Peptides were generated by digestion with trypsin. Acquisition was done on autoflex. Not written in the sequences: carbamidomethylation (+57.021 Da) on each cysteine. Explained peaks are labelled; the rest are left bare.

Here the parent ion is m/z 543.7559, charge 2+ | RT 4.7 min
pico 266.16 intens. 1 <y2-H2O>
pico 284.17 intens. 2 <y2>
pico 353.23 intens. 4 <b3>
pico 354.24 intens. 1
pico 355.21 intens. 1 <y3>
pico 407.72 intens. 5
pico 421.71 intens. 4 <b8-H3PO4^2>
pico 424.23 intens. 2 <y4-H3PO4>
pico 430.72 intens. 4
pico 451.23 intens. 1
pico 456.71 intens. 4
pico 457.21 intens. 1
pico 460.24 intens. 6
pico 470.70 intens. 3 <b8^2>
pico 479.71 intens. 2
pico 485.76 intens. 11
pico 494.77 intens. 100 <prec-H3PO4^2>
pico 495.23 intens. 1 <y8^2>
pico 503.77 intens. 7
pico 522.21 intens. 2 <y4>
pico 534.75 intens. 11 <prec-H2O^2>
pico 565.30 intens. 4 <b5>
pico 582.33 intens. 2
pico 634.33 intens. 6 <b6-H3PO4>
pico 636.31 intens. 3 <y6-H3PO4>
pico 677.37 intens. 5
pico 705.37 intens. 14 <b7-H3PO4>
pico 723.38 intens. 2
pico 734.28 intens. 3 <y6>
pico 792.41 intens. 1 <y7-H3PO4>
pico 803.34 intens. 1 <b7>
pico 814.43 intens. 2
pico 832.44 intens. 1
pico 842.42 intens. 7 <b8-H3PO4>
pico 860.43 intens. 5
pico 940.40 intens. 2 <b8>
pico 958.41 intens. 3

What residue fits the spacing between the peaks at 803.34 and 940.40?
Measured gap 137.06 versus residue mass 137.06: a match to histidine (H).

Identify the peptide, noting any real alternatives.
PVRPDS[Phospho]AHK [0.99]

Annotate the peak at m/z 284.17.
The m/z 284.17 peak is y2, meaning the last 2 residues (HK), charge 1+.

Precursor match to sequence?
Referenced to the computed m/z of 543.7582, the error is -4.3 ppm.

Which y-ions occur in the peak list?
y2, y3, y4, y6 and y8.